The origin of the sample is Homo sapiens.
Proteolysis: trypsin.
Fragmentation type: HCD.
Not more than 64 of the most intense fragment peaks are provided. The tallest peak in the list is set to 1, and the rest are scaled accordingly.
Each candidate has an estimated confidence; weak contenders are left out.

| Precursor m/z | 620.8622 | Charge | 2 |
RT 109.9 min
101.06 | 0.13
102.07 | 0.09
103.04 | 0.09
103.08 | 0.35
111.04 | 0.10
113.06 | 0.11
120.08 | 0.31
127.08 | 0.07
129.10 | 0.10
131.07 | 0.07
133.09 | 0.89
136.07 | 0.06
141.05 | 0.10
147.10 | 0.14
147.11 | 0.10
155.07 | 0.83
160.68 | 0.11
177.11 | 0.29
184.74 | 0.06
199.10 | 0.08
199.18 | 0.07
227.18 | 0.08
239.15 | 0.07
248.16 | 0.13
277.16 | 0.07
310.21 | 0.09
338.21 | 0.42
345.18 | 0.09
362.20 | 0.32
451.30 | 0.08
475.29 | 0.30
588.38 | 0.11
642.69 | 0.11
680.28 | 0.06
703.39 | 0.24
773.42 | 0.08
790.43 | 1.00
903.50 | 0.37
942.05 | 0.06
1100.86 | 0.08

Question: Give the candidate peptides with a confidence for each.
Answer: [Gln->pyro-Glu]-QLLLSDILNTK
Confidence: 0.99

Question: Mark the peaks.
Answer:
129.10: y1-H2O
147.11: y1
199.18: int LL-CO
227.18: int LL
248.16: y2
310.21: a3
338.21: b3
345.18: y3-NH3
362.20: y3
451.30: b4
475.29: y4
588.38: y5
703.39: y6
790.43: y7
903.50: y8

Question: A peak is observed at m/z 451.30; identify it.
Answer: m/z 451.30 is b4: the first 4 residues (QLLL), charge 1+.

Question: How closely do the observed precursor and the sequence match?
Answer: Calc. m/z 620.8610, error +1.9 ppm.

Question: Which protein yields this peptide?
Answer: Leucine-rich repeat transmembrane protein CCDC168 (CCDC168, Q8NDH2), residues 5036 to 5046.